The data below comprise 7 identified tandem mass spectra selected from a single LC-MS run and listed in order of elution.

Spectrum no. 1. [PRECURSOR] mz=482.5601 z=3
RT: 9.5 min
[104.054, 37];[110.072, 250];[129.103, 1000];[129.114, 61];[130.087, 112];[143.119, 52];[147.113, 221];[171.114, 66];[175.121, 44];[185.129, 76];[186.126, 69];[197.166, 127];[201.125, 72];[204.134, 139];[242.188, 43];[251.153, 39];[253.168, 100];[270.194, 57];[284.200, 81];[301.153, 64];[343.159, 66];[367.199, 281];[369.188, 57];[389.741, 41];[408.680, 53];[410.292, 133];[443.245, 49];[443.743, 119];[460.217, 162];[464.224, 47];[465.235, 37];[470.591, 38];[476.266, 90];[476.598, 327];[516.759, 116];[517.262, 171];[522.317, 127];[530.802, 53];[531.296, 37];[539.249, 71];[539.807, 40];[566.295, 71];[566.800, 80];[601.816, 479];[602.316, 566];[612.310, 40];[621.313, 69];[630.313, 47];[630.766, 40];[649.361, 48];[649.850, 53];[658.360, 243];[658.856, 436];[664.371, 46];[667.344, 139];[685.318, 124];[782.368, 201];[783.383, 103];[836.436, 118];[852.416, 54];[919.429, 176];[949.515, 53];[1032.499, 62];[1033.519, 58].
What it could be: {"GKDITDMPM[+15.9949]HER": "very likely"}
Mods: oxidation on M9
Elemental formula: C58H96N18O21S2
Intensity explained: 19%
Bond coverage: 5 of 11
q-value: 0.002
Organism: Methanococcus maripaludis
Fragment annotation:
- 104.05: imm M
- 110.07: imm H
- 129.11: imm R
- 175.12: y1
- 186.13: b2
- 301.15: b3
- 343.16: y5++
- 408.68: y6++
- 602.32: a6
- 612.31: b6-H2O
- 621.31: y5-CH4SO
- 630.31: b6
- 630.77: y10++
- 685.32: y5

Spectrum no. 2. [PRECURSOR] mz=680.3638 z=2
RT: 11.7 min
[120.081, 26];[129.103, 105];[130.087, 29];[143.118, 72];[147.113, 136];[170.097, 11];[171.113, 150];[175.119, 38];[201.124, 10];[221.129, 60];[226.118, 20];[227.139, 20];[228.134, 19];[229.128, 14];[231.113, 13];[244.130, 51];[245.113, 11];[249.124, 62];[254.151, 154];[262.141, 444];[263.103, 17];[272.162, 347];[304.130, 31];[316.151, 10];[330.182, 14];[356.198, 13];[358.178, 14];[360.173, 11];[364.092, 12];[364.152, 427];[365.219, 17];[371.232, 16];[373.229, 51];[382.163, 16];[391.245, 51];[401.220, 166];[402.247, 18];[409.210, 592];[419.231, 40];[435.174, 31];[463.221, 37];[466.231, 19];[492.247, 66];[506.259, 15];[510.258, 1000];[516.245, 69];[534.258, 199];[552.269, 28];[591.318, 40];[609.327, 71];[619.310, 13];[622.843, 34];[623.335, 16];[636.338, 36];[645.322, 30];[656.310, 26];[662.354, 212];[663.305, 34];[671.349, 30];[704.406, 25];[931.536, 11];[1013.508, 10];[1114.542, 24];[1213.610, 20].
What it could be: {"DGQQARPPYTVK": "very likely"}
Mods: none
Elemental formula: C59H94N18O19
Intensity explained: 8%
Bond coverage: 5 of 11
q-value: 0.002
Organism: Nitratidesulfovibrio vulgaris
Fragment annotation:
- 129.10: y1-H2O
- 130.09: y1-NH3
- 147.11: y1
- 622.84: y11++
- 656.31: b6
- 671.35: prec-H2O++
- 704.41: y6
- 931.54: y8
- 1114.54: b10
- 1213.61: b11

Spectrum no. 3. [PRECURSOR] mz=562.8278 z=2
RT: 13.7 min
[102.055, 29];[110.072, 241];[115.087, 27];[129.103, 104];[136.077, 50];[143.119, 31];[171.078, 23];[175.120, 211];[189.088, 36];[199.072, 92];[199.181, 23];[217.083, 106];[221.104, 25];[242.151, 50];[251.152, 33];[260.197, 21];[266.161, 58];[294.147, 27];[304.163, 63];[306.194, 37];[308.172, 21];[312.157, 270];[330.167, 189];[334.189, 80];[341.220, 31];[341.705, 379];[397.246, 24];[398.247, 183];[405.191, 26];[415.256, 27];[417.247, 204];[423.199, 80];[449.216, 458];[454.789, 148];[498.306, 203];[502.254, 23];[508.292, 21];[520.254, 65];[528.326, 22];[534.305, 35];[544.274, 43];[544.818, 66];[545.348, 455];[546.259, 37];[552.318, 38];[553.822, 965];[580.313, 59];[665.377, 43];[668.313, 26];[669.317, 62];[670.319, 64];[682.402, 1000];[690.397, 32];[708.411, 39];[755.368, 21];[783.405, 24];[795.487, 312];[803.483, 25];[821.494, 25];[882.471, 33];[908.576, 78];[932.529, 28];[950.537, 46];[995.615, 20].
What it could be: {"ESLIHKIER": "near certain"}
Mods: none
Elemental formula: C49H85N15O15
Intensity explained: 77%
Bond coverage: 8 of 8
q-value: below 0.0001
Organism: Methanococcus maripaludis
Fragment annotation:
- 102.06: a1
- 110.07: imm H
- 175.12: y1
- 189.09: a2
- 199.07: b2-H2O
- 217.08: b2
- 251.15: internal-IH
- 266.16: internal-HK
- 304.16: y2
- 312.16: b3-H2O
- 330.17: b3
- 341.71: y5++
- 398.25: y6++
- 417.25: y3
- 454.79: y7++
- 498.31: y8++
- 508.29: internal-HKIE
- 545.35: y4
- 552.32: a5
- 553.82: prec-H2O++
- 580.31: b5
- 665.38: y5-NH3
- 682.40: y5
- 690.40: b6-H2O
- 708.41: b6
- 795.49: y6
- 803.48: b7-H2O
- 821.49: b7
- 908.58: y7
- 932.53: b8-H2O
- 950.54: b8

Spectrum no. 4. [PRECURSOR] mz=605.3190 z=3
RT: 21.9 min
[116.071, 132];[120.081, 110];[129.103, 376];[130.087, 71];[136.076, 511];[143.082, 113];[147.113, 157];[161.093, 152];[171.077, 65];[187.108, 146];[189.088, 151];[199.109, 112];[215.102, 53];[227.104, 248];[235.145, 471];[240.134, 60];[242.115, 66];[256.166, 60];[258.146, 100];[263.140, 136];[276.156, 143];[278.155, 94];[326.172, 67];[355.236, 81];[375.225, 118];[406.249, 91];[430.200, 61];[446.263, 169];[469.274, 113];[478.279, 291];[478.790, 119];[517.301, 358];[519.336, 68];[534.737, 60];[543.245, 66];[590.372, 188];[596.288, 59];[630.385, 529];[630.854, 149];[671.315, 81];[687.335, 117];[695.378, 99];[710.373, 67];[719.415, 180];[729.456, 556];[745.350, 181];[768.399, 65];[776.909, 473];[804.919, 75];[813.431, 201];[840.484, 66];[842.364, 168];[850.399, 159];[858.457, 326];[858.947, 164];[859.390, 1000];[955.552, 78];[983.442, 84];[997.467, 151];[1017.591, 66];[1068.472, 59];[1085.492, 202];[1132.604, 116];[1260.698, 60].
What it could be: {"STAVRDDNPEVLAAVEK": "near certain"}
Mods: none
Elemental formula: C76H128N22O29
Intensity explained: 58%
Bond coverage: 10 of 16
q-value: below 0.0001
Organism: Nitratidesulfovibrio vulgaris
Fragment annotation:
- 129.10: y1-H2O
- 130.09: y1-NH3
- 143.08: internal-AA
- 147.11: y1
- 161.09: a2
- 171.08: b2-H2O
- 189.09: b2
- 199.11: internal-PE-CO
- 227.10: internal-PE
- 242.12: b3-H2O
- 256.17: internal-LAA
- 258.15: y2-H2O
- 276.16: y2
- 326.17: internal-PEV
- 355.24: internal-VLAA
- 375.23: y3
- 430.20: b8++
- 446.26: y4
- 469.27: y9-H2O++
- 478.28: y9++
- 517.30: y5
- 534.74: b10-NH3++
- 543.25: b10++
- 630.39: y6
- 729.46: y7
- 745.35: b7
- 804.92: y15-NH3++
- 813.43: y15++
- 840.48: y8-H2O
- 842.36: b8-NH3
- 859.39: b8
- 955.55: y9
- 1068.47: b10-NH3
- 1085.49: b10

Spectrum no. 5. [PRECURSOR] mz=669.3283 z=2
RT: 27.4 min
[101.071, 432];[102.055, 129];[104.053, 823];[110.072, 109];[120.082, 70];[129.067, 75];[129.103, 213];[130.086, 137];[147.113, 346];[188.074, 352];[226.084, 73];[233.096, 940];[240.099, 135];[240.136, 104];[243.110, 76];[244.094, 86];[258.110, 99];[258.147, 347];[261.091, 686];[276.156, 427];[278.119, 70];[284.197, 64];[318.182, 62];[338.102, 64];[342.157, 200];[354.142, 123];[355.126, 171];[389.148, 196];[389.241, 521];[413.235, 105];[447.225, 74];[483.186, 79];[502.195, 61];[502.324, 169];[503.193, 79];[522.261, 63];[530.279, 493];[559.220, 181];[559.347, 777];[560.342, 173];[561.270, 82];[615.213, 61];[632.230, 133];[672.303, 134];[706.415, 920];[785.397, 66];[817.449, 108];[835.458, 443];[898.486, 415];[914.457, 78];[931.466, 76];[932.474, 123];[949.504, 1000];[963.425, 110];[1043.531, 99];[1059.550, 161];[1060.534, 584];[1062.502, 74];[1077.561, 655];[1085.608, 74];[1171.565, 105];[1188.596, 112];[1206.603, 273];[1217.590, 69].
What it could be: {"MEQNEFGLIEK": "near certain"}
Mods: none
Elemental formula: C58H92N14O20S
Intensity explained: 79%
Bond coverage: 10 of 10
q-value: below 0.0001
Organism: Nitratidesulfovibrio vulgaris
Fragment annotation:
- 101.07: imm Q
- 102.06: imm E
- 104.05: imm M
- 120.08: imm F
- 129.10: y1-H2O
- 130.09: y1-NH3
- 147.11: y1
- 226.08: internal-NE-H2O
- 233.10: a2
- 240.10: internal-EQ-H2O
- 243.11: internal-QN
- 244.09: internal-NE
- 258.11: internal-EQ
- 258.15: y2-H2O
- 261.09: b2
- 276.16: y2
- 284.20: internal-GLI
- 318.18: internal-FGL
- 389.15: b3
- 389.24: y3
- 447.23: internal-EFGL
- 502.32: y4
- 503.19: b4
- 530.28: y9-H2O++
- 559.35: y5
- 615.21: b5-NH3
- 632.23: b5
- 706.42: y6
- 817.45: y7-H2O
- 835.46: y7
- 932.47: y8-NH3
- 949.50: y8
- 1059.55: y9-H2O
- 1060.53: y9-NH3
- 1062.50: b9
- 1077.56: y9
- 1188.60: y10-H2O
- 1206.60: y10

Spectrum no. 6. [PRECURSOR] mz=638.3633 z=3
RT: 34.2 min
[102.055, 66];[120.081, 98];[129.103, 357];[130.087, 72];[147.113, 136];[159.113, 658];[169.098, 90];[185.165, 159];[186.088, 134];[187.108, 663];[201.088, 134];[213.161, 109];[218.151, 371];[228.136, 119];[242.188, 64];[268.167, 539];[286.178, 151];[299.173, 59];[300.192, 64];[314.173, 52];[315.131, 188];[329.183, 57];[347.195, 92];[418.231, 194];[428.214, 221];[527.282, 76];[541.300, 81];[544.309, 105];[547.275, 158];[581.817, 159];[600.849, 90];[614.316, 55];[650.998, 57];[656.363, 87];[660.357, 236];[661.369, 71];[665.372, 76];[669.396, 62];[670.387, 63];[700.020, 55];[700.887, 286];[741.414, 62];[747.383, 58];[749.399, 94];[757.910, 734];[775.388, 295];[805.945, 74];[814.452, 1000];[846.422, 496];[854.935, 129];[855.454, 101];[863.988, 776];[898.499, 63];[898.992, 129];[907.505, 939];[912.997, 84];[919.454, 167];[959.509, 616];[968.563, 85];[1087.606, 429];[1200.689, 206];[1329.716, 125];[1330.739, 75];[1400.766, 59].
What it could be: {"VSVLNAEIKLADIEAEAK": "near certain"}
Mods: none
Elemental formula: C84H145N21O29
Intensity explained: 88%
Bond coverage: 17 of 17
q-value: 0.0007
Organism: Methanococcus maripaludis
Fragment annotation:
- 102.06: imm E
- 129.10: y1-H2O
- 130.09: y1-NH3
- 147.11: y1
- 159.11: a2
- 169.10: b2-H2O
- 185.17: internal-VL-CO
- 186.09: internal-NA
- 187.11: b2
- 201.09: internal-AE
- 213.16: internal-VL
- 218.15: y2
- 228.14: internal-LN
- 242.19: internal-IK
- 268.17: b3-H2O
- 286.18: b3
- 299.17: internal-LNA
- 300.19: internal-SVL
- 314.17: internal-AEI
- 315.13: internal-NAE
- 329.18: y3-H2O
- 347.20: y3
- 418.23: y4
- 428.21: internal-LNAE
- 544.31: y10++
- 547.28: y5
- 600.85: y11++
- 656.36: y12-H2O++
- 660.36: y6
- 665.37: y12++
- 700.89: y13++
- 749.40: y14-NH3++
- 757.91: y14++
- 775.39: y7
- 805.95: y15-NH3++
- 814.45: y15++
- 846.42: y8
- 863.99: y16++
- 898.50: y17-H2O++
- 898.99: y17-NH3++
- 907.51: y17++
- 959.51: y9
- 1087.61: y10
- 1200.69: y11
- 1400.77: y13

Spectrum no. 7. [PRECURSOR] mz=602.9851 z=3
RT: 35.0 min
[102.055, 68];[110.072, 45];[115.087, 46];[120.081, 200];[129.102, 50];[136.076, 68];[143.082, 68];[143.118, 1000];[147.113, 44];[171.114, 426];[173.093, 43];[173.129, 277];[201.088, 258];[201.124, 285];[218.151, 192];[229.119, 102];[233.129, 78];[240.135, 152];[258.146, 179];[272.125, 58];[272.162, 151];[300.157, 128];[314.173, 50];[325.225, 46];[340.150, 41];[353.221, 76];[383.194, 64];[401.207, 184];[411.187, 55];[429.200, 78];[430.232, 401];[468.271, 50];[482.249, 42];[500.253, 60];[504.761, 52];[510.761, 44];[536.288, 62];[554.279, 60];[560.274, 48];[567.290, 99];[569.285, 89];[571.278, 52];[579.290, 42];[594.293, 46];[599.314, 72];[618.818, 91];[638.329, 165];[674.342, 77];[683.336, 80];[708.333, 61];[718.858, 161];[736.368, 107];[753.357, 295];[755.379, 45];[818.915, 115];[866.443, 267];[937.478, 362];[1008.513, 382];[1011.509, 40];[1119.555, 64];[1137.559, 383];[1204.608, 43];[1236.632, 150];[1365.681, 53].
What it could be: {"AVSLAEVEAALDAHPDAK": "near certain"}
Mods: none
Elemental formula: C78H127N21O28
Intensity explained: 80%
Bond coverage: 15 of 17
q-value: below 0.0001
Organism: Nitratidesulfovibrio vulgaris
Fragment annotation:
- 102.06: imm E
- 110.07: imm H
- 115.09: internal-AA-CO
- 129.10: y1-H2O
- 143.08: internal-AA
- 143.12: a2
- 147.11: y1
- 171.11: b2
- 173.09: internal-AE-CO
- 201.09: internal-AE
- 201.12: y2-NH3
- 218.15: y2
- 229.12: internal-EV
- 240.14: b3-H2O
- 258.15: b3
- 272.13: internal-EAA
- 272.16: internal-SLA
- 300.16: internal-AEV
- 314.17: internal-LAE
- 353.22: b4-H2O
- 401.21: internal-SLAE
- 429.20: internal-AEVE
- 430.23: y4
- 504.76: y10++
- 560.27: y11-H2O++
- 567.29: y5
- 569.29: y11++
- 618.82: y12++
- 638.33: y6
- 683.34: y13++
- 718.86: y14++
- 753.36: y7
- 818.92: y16++
- 866.44: y8
- 937.48: y9
- 1008.51: y10
- 1119.56: y11-H2O
- 1137.56: y11
- 1236.63: y12
- 1365.68: y13
Probable second peptide in the scan: YYVLEMFPYPSGNIHMGHVR [z=4] - y4 468.27, y5 599.31, y6 736.37, y11 1204.61

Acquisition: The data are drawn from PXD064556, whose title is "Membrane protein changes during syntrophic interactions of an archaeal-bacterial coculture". Organisms in this study: Nitratidesulfovibrio vulgaris str. Hildenborough and Methanococcus maripaludis S2. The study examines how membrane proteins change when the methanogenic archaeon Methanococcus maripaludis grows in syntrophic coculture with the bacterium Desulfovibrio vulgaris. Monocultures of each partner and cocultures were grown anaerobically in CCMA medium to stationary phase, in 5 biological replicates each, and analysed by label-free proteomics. Sample details: material: whole cells; medium: CCMA medium, anaerobic, 37 °C; time: stationary phase. Proteins were proteolysed with trypsin. These are HCD spectra acquired on Orbitrap Exploris 480.